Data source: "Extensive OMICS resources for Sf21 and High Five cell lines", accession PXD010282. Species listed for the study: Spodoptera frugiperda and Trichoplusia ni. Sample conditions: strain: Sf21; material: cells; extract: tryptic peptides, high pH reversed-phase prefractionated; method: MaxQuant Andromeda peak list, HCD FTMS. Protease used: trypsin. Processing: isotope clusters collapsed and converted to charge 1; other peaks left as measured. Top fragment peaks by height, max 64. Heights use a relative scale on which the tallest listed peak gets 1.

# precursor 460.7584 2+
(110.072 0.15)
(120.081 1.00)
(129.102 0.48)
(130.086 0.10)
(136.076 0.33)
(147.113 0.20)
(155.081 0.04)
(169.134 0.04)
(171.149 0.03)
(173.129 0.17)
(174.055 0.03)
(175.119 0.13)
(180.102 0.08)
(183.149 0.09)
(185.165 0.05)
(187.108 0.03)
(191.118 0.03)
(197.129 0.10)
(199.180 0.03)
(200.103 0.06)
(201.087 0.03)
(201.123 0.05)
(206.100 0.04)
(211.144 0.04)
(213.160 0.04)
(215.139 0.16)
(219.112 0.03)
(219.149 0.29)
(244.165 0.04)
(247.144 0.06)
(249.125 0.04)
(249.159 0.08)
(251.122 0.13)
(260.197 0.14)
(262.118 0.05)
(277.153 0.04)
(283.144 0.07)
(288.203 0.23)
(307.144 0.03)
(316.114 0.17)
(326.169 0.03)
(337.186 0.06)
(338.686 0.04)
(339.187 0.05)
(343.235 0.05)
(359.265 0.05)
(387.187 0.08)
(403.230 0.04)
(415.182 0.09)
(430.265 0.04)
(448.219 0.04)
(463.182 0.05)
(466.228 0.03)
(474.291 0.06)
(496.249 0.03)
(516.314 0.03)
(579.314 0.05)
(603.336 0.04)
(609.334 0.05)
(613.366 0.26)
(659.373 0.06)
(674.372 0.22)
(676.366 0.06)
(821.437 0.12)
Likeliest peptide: VFAEDVLK
ID confidence: confident, 99%
PTMs: none
Chemical formula: C43H69N9O13
Matched intensity: 47%
Species: Spodoptera frugiperda
Precursor neutral mass: 919.502 Da
Residues whose order the peaks leave open: none
Peak assignments: 120.08 imm F; 129.10 y(1)-H2O; 219.15 a(2); 674.37 y(6); 147.11 y(1); 316.11 int AED; 260.20 y(2); 821.44 y(7); 130.09 y(1)-NH3; 415.18 int AEDV; 247.14 b(2); 474.29 y(4); 463.18 int FAED; 359.27 y(3); 603.34 y(5)